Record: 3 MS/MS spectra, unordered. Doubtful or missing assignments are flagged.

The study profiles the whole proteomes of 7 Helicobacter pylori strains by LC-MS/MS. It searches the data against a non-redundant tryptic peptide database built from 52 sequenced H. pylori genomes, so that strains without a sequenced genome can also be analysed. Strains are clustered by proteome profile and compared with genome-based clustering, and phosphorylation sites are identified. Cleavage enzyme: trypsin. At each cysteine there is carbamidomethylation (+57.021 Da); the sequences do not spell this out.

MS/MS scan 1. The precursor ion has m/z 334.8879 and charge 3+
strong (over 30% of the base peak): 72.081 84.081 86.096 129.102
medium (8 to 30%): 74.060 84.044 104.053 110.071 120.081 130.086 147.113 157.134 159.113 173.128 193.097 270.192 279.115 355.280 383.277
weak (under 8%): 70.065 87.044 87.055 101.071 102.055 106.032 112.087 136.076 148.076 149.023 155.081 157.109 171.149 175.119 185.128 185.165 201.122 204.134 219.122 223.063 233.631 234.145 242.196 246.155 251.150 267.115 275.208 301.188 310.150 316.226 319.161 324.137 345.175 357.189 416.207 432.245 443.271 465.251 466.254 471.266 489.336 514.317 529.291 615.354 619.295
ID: RLIMTIKK (prob. 99%)
Peak identities: 86.10 (immonium L/I); 129.10 (y1-18); 84.08 (immonium K-17); 104.05 (immonium M); 147.11 (y1); 383.28 (b3); 130.09 (y1-17); 270.19 (b2); 355.28 (a3); 74.06 (y1^2); 275.21 (y2); 489.34 (y4); 514.32 (b4); 242.20 (a2); 112.09 (immonium R-17)

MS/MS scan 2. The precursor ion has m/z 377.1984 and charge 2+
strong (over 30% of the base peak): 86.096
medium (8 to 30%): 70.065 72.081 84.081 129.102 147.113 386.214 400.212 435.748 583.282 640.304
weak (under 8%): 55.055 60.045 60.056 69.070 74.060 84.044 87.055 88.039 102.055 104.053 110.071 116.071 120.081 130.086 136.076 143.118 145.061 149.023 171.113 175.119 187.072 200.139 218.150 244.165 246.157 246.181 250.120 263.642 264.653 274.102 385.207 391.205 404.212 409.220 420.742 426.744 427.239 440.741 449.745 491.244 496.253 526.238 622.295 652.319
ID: LGSSYAR (prob. 99%)
Peak identities: 86.10 (immonium L/I); 640.30 (y6); 583.28 (y5); 60.05 (immonium S); 171.11 (b2); 175.12 (y1); 143.12 (a2); 136.08 (immonium Y); 622.30 (y6-18); 496.25 (y4); 409.22 (y3); 145.06 (int. GS); 246.16 (y2)

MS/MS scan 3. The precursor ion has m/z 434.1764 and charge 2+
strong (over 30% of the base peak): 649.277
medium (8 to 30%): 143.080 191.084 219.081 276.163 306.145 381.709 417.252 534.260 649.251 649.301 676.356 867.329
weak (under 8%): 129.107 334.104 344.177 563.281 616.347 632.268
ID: SMDEETR (prob. 80%) / anything else (prob. 20%)
Peak identities: 649.28 (y5); 191.08 (a2); 534.26 (y4); 276.16 (y2); 219.08 (b2); 334.10 (b3)